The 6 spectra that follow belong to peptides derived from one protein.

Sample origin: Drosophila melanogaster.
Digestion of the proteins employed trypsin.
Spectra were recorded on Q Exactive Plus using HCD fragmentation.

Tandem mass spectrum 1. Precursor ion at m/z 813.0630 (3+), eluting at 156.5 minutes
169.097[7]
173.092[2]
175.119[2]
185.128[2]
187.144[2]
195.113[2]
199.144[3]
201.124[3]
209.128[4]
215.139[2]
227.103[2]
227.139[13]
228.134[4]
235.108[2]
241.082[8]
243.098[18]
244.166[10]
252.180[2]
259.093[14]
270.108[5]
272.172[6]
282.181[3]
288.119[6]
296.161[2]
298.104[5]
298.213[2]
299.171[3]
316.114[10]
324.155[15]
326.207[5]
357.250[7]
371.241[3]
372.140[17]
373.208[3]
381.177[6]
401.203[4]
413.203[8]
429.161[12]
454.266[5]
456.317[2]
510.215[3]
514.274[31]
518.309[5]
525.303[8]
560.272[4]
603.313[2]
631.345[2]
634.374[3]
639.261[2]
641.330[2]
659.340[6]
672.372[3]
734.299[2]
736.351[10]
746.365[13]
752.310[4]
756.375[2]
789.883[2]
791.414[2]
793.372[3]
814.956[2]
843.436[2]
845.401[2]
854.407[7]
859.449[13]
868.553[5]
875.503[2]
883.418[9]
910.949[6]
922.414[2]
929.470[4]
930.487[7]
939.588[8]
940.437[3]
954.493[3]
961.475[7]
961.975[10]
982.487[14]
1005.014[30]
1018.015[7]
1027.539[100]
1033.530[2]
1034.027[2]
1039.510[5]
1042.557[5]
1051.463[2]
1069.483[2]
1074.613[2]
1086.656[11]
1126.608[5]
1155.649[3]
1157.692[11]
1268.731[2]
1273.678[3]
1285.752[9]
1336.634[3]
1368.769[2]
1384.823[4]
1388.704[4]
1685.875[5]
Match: [Acetyl]-AEEGPPEPSIDFVPALC[Nethylmaleimide]FVPR
Estimated confidence: confident
Ions assigned: 169.097 [int PA], 175.119 [y1], 185.128 [int AL], 195.113 [int PP], 201.124 [int SI], 227.103 [int PE], 241.082 [int EE-H2O], 243.098 [b2], 259.093 [int EE], 272.172 [y2], 282.181 [int PAL], 298.104 [int EEG-H2O], 316.114 [int EEG], 324.155 [int PPE], 371.241 [y3], 372.140 [b3], 381.177 [int EGPP], 413.203 [int PSID], 429.161 [b4], 514.274 [y8++], 518.309 [y4], 560.272 [int PSIDF], 659.340 [int PSIDFV], 734.299 [b7-H2O], 746.365 [y5], 752.310 [b7], 756.375 [int PALC[Nethylmaleimide]FV], 843.436 [y14++], 859.449 [y6], 930.487 [y7], 1005.014 [y17++], 1027.539 [y8], 1033.530 [y18++], 1034.027 [y18++ isotope], 1126.608 [y9], 1273.678 [y10], 1388.704 [y11], 1685.875 [y14]

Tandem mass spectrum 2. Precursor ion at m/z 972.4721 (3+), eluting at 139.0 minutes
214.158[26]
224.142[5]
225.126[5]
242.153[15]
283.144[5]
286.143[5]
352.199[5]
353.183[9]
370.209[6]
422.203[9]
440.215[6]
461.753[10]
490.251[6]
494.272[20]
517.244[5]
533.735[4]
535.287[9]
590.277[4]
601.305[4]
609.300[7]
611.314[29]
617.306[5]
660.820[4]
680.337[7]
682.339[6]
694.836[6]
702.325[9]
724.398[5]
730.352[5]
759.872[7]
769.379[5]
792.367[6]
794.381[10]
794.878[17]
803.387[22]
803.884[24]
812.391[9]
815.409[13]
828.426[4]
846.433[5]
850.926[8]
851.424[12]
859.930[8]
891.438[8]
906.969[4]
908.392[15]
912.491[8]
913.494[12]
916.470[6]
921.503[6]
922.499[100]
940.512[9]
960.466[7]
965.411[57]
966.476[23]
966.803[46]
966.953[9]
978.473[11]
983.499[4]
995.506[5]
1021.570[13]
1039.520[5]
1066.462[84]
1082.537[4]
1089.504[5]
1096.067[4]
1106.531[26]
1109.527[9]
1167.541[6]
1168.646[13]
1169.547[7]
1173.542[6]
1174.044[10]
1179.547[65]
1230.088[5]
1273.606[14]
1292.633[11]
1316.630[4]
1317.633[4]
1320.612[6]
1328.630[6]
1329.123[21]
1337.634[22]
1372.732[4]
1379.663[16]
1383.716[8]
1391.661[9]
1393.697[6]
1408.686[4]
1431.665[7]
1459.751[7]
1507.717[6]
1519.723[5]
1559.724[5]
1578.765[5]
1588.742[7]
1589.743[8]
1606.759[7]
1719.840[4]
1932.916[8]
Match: QIQSLEFHPQEAQSILTGC[Nethylmaleimide]ADGYVR
Estimated confidence: confident
Ions assigned: 214.158 [a2], 224.142 [b2-H2O], 225.126 [b2-NH3], 242.153 [b2], 352.199 [b3-H2O], 353.183 [b3-NH3], 370.209 [b3], 440.215 [b4-NH3], 494.272 [y4], 533.735 [y9++], 590.277 [y10++], 609.300 [y5], 660.820 [b11-NH3++], 680.337 [y6], 682.339 [b6-NH3], 759.872 [b13-H2O++], 803.387 [b14-H2O++], 803.884 [b14-NH3++], 812.391 [b14++], 828.426 [b7-H2O], 846.433 [b7], 859.930 [b15-H2O++], 908.392 [y7], 916.470 [b16-H2O++], 965.411 [y8], 966.476 [p-H2O+++], 966.803 [p-NH3+++], 966.953 [y17++], 983.499 [b8], 995.506 [b18-H2O++], 1066.462 [y9], 1109.527 [b19-H2O++], 1173.542 [y20++], 1174.044 [y20++ isotope], 1179.547 [y10], 1230.088 [y21++], 1273.606 [y22++], 1292.633 [y11], 1320.612 [b11-NH3], 1328.630 [y23-H2O++], 1329.123 [y23-NH3++], 1379.663 [y12], 1391.661 [b12-NH3], 1408.686 [b12], 1507.717 [y13], 1519.723 [b13-NH3], 1578.765 [y14], 1606.759 [b14-NH3], 1719.840 [b15-NH3], 1932.916 [y17]
Apparently also in the isolation window: IGDVQDFSSFTSAVIDDK (2+, m/z 972.47): 490.251 [y4], 1082.537 [y10], 1316.630 [y12], 1431.665 [y13], 1559.724 [y14]

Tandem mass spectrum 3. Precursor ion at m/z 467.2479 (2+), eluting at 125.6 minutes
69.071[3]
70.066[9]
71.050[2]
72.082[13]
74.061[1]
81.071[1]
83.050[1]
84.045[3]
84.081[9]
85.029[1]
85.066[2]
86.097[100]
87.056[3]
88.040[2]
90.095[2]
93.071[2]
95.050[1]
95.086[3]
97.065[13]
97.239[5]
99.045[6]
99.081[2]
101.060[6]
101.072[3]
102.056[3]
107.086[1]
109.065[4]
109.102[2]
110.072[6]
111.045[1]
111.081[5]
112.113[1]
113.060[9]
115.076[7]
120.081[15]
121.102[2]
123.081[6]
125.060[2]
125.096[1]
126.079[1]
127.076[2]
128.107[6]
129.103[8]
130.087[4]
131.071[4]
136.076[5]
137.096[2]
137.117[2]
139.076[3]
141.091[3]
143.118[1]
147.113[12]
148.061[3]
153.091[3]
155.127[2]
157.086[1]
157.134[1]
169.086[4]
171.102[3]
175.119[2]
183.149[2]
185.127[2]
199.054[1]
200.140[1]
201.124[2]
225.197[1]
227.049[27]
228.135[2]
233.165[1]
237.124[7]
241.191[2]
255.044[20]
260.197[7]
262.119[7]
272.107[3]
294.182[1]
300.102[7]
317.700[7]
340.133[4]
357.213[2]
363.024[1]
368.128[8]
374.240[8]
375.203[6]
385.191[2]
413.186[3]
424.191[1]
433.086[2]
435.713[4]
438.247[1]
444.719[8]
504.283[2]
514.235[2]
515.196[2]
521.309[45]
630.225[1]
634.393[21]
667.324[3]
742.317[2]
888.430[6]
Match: C[Nethylmaleimide]AIFNIK
Estimated confidence: confident
Ions assigned: 84.081 [imm. K-NH3], 86.097 [imm. L/I], 87.056 [imm. N], 120.081 [imm. F], 129.103 [y1-H2O], 130.087 [y1-NH3], 147.113 [y1], 157.134 [int AI-CO], 185.127 [int AI], 200.140 [int NI-CO], 228.135 [int NI], 260.197 [y2], 262.119 [int FN], 272.107 [a2], 300.102 [b2], 317.700 [y5++], 357.213 [y3-NH3], 374.240 [y3], 375.203 [int IFN], 385.191 [a3], 413.186 [b3], 504.283 [y4-NH3], 521.309 [y4], 634.393 [y5]

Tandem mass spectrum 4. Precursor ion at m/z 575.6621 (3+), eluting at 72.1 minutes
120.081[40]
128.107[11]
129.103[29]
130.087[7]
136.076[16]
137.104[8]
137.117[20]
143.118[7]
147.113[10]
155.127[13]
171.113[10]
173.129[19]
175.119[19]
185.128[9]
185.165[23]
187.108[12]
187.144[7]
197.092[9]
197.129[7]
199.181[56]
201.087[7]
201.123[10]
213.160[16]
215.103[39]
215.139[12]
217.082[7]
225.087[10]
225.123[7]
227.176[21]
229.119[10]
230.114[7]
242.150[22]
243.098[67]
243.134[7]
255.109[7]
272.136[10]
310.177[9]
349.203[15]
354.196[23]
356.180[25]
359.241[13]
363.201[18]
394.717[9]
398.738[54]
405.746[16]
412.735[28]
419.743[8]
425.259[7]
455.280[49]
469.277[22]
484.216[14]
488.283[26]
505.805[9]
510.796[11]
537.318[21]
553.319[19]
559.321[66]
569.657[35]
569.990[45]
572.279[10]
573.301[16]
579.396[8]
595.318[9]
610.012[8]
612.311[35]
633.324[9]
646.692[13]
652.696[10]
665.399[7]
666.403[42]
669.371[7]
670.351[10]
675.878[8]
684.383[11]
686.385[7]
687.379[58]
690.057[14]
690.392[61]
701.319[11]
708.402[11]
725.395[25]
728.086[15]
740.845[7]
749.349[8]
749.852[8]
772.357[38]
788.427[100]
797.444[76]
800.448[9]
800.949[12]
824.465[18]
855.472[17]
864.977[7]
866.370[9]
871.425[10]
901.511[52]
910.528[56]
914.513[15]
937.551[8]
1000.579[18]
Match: DRPDKIVLTQAELAR
Estimated confidence: confident
Ions assigned: 175.119 [y1], 255.109 [b2-NH3], 272.136 [b2], 354.196 [b6-H2O++], 359.241 [y3], 363.201 [b6++], 394.717 [y7++], 412.735 [b7++], 469.277 [b8++], 484.216 [b4], 488.283 [y4], 510.796 [b9-H2O++], 537.318 [y14+++], 559.321 [y5], 569.657 [p-H2O+++], 569.990 [p-NH3+++], 612.311 [b5], 669.371 [y6-H2O], 670.351 [y6-NH3], 687.379 [y6], 725.395 [b6], 788.427 [y7], 824.465 [b7], 901.511 [y8], 937.551 [b8], 1000.579 [y9]

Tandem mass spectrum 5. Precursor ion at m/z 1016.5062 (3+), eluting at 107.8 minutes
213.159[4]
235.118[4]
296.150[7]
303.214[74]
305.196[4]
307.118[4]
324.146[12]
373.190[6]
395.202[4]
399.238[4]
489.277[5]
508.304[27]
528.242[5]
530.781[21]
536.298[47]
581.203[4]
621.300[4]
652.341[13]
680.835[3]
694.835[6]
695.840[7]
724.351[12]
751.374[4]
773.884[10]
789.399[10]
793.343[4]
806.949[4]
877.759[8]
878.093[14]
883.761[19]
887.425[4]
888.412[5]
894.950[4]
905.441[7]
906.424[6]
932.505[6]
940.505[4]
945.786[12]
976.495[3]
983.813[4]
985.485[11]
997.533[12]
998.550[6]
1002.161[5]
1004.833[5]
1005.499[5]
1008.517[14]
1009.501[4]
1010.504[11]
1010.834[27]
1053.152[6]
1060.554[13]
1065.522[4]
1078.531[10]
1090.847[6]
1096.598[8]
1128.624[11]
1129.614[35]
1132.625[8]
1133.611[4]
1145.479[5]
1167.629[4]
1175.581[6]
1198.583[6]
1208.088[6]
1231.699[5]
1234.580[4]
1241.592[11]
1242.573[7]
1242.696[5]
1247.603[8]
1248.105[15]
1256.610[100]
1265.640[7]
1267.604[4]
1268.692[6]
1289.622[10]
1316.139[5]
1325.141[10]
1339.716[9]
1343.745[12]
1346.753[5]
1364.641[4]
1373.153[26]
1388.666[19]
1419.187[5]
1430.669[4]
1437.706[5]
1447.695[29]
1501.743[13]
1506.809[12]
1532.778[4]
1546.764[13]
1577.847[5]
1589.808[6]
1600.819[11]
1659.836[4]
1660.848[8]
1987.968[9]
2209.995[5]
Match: VLWHPTQTDYFIVGTNDGTLHYADKR
Estimated confidence: confident
Ions assigned: 213.159 [b2], 235.118 [int HP], 296.150 [int WH-CO], 303.214 [y2], 324.146 [int WH], 395.202 [y6++], 399.238 [b3], 489.277 [y4], 508.304 [a4], 530.781 [y9++], 536.298 [b4], 621.300 [b10++], 652.341 [y5], 694.835 [b11++], 695.840 [y12++], 724.351 [y13++], 751.374 [b12++], 773.884 [y14++], 789.399 [y6], 883.761 [y23+++], 894.950 [y16-H2O++], 945.786 [y24+++], 976.495 [y17-H2O++], 985.485 [y17++], 1010.504 [p-H2O+++], 1010.834 [p-NH3+++], 1060.554 [y9], 1078.531 [b9], 1175.581 [y10], 1198.583 [b21++], 1208.088 [y21++], 1241.592 [b10], 1247.603 [y22-H2O++], 1248.105 [y22-NH3++], 1256.610 [y22++], 1289.622 [y11], 1316.139 [y23-H2O++], 1325.141 [y23++], 1364.641 [b24-NH3++], 1373.153 [b24++], 1388.666 [b11], 1430.669 [y13-NH3], 1447.695 [y13], 1501.743 [b12], 1546.764 [y14], 1600.819 [b13], 1659.836 [y15], 1660.848 [y15 isotope], 1987.968 [b17]

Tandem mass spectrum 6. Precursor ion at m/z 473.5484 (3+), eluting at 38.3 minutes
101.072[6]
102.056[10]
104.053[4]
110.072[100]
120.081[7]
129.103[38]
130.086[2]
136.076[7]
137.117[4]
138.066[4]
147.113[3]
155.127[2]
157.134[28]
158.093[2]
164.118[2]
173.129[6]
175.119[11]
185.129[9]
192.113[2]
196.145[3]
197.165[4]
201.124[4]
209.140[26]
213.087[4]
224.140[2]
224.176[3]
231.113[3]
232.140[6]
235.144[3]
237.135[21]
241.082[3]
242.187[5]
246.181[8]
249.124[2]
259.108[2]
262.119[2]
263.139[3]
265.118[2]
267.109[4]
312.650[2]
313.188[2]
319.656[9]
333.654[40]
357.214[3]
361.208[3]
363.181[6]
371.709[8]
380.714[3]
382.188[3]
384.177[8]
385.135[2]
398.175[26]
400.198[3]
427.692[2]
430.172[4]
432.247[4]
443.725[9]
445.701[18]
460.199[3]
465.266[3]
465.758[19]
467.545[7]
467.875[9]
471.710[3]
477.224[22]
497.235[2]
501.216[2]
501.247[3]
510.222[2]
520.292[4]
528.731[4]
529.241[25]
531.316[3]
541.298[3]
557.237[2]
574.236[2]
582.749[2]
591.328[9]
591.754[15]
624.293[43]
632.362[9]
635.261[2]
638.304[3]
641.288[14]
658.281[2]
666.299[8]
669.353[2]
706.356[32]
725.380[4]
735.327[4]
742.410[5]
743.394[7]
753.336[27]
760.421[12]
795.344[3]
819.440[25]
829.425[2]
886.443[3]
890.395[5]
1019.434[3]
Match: HVYEHEFNMGR
Estimated confidence: confident
Ions assigned: 102.056 [imm. E], 104.053 [imm. M], 110.072 [imm. H], 120.081 [imm. F], 136.076 [imm. Y], 158.093 [y1-NH3], 175.119 [y1], 209.140 [a2], 232.140 [y2], 235.144 [int VY-CO], 237.135 [b2], 262.119 [int FN], 263.139 [int VY], 267.109 [int EH], 312.650 [y5++], 333.654 [b5++], 363.181 [y3], 382.188 [b3-H2O], 398.175 [b6++], 400.198 [b3], 430.172 [int YEH], 445.701 [y7++], 460.199 [y4-NH3], 467.545 [p-H2O+++], 467.875 [p-NH3+++], 471.710 [b7++], 477.224 [y4], 501.216 [y8-H2O++], 501.247 [a4], 510.222 [y8++], 528.731 [b8++], 529.241 [b4], 582.749 [y9-H2O++], 591.754 [y9++], 624.293 [y5], 638.304 [a5], 641.288 [y10++], 666.299 [b5], 735.327 [y6-H2O], 753.336 [y6], 795.344 [b6], 890.395 [y7], 1019.434 [y8]

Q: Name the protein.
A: Periodic tryptophan protein 1 homolog (nclb, A1Z8D0).

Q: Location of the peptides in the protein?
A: AEEGPPEPSIDFVPALCFVPR (2-22), DRPDKIVLTQAELAR (27-41), QIQSLEFHPQEAQSILTGCADGYVR (279-303), VLWHPTQTDYFIVGTNDGTLHYADKR (329-354), HVYEHEFNMGR (404-414), CAIFNIK (438-444).

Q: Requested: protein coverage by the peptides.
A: They cover 105 of 459 residues (23%).